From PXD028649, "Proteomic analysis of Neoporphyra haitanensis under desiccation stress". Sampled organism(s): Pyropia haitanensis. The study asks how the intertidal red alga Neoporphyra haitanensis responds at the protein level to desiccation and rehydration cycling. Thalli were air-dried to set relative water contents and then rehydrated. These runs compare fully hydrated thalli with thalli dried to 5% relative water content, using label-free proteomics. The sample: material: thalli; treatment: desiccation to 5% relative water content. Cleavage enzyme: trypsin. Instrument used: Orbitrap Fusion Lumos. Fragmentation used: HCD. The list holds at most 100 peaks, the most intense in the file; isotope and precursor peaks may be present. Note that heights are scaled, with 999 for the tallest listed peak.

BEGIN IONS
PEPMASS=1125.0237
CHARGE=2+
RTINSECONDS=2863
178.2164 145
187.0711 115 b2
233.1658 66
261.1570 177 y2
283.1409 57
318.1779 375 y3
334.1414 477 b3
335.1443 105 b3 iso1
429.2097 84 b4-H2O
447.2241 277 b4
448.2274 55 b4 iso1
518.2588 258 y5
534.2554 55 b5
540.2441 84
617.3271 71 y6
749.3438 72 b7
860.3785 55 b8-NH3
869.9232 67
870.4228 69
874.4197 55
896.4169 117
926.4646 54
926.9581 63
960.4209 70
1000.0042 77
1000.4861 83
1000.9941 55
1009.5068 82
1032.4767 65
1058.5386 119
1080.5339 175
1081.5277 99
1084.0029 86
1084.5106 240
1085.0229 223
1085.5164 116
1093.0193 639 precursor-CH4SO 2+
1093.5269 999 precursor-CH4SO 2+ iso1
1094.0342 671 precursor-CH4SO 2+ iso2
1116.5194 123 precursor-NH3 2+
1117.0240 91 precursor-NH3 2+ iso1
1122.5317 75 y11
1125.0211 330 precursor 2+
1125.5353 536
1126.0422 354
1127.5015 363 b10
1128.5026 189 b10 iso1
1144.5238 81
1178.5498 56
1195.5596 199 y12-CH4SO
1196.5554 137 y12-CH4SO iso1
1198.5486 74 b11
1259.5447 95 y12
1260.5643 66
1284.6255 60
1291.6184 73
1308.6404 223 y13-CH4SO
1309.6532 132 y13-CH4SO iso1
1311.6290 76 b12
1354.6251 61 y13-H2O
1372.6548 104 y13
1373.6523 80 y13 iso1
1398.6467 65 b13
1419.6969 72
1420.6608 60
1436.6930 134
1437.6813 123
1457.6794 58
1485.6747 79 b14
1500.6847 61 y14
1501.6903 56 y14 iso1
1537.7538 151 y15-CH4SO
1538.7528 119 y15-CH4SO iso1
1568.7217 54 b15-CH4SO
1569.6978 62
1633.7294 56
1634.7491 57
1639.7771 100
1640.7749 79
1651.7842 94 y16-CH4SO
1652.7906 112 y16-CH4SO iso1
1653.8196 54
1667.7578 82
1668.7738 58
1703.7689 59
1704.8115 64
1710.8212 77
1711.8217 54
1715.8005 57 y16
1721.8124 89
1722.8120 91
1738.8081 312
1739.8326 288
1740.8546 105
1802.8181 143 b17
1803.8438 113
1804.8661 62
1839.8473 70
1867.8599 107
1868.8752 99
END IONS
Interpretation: GEFLSNTQLDALSSM[+15.9949]VAEGNK plus a sodium ion in place of a proton (+21.982 Da), site not determined
Posterior probability: 90%
Precursor neutral mass: 2248.033 Da